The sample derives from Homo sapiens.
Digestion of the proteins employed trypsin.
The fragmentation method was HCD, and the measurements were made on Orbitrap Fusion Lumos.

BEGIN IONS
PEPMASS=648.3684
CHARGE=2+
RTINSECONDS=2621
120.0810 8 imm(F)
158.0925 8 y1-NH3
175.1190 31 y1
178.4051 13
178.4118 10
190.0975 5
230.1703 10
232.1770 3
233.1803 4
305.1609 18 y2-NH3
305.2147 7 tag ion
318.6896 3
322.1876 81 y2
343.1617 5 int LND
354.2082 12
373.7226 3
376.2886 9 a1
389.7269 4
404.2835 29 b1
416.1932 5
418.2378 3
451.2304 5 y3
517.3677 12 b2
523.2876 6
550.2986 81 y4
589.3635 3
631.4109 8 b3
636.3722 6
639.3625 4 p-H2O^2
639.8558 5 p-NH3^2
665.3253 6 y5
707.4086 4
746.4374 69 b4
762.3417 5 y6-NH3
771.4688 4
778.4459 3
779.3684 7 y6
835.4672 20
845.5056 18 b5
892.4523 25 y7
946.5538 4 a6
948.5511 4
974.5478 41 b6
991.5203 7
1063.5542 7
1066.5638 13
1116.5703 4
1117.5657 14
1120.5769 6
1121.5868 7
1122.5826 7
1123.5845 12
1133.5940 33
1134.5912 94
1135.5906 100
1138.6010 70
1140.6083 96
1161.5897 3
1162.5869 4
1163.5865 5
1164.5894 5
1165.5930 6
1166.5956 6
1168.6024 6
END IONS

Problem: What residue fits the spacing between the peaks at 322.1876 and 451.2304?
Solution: The gap is 129.0428, which matches glutamate (E), residue mass 129.0426.

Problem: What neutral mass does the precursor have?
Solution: Computed: 1294.722 Da. Method: (m/z − 1.00728) × 2.

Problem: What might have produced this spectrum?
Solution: (tmtpro)-VLNDVEFR 99%

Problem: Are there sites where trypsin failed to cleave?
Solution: Zero.

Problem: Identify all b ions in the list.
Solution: b1, b2, b3, b4, b5 and b6.

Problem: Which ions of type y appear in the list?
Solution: y1, y2, y3, y4, y5, y6 and y7.